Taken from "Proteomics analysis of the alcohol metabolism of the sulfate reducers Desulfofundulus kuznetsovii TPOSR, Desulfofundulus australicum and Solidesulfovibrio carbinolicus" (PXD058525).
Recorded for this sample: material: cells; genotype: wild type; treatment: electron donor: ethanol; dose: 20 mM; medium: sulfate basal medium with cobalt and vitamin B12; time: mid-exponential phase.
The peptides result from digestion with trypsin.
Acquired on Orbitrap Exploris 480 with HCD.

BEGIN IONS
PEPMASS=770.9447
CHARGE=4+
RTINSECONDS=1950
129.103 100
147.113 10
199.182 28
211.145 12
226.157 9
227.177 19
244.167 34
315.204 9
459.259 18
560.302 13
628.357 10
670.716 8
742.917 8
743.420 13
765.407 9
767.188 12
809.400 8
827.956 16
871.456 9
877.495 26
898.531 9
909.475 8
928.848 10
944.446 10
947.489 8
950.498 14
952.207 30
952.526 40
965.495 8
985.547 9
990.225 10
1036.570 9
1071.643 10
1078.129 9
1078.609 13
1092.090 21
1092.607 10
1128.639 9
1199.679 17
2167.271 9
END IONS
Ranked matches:
  LIAFLRDELGAKVDETAGIGIKPITPAGSK | 90%
Molecular formula: C139H234N36O42; Explained intensity: 53%; Bond coverage: 11 of 29; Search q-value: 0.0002; Source protein: isocitrate dehydrogenase (NADP(+)) (C3Y92_12950, A0A4P6HM41); Protein positions: 149-178; Stretches of unproven order: A3-L9, D14-G18, I19-I21, K22-I24, P26-S29
Peak identities: y1-H2O at 129.103, y1 at 147.113, a2 at 199.182, b2 at 227.177, y5 at 459.259, y6 at 560.302, y21+++ at 670.716, y17++ at 827.956, y18++ at 877.495, y9 at 898.531, b18++ at 950.498, y28+++ at 952.207, b21++ at 1092.090, b10 at 1128.639, b11 at 1199.679